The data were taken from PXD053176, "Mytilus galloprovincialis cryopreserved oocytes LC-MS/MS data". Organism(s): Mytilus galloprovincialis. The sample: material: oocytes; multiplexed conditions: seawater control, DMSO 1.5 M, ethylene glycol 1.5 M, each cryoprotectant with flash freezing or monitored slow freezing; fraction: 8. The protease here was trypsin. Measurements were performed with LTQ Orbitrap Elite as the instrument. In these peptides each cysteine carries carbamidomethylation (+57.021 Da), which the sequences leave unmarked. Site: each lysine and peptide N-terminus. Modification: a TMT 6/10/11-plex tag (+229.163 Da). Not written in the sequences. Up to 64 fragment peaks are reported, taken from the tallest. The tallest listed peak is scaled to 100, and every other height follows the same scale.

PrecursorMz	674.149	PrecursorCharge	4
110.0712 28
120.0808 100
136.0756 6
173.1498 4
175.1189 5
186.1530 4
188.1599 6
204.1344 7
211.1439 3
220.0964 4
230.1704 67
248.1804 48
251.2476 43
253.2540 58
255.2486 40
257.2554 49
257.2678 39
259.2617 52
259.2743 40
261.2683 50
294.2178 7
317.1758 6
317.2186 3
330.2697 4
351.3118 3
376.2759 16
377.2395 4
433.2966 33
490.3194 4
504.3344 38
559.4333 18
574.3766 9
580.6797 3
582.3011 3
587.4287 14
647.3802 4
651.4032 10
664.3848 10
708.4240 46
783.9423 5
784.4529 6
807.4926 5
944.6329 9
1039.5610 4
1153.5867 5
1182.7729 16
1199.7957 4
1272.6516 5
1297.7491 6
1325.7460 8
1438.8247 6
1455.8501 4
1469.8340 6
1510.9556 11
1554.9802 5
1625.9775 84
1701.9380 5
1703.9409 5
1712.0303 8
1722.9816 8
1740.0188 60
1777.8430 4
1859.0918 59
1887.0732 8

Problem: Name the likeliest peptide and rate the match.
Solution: KPLFVRPVDDNFVGFAGK - secure, 99%

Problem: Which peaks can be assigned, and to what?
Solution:
120.0808,immonium F
230.1704,whole tag
294.2178,b1²⁺
376.2759,y1
433.2966,y2
504.3344,y3
559.4333,a1
580.6797,b11³⁺
587.4287,b1
651.4032,y4
708.4240,y5
807.4926,y6
944.6329,b4
1182.7729,b6-NH3
1199.7957,b6
1510.9556,b9
1625.9775,b10
1712.0303,a11
1722.9816,b11-NH3
1740.0188,b11
1859.0918,a12
1887.0732,b12

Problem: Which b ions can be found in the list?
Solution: b1, b4, b6, b9, b10, b11 and b12.

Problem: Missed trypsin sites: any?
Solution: Count: 0.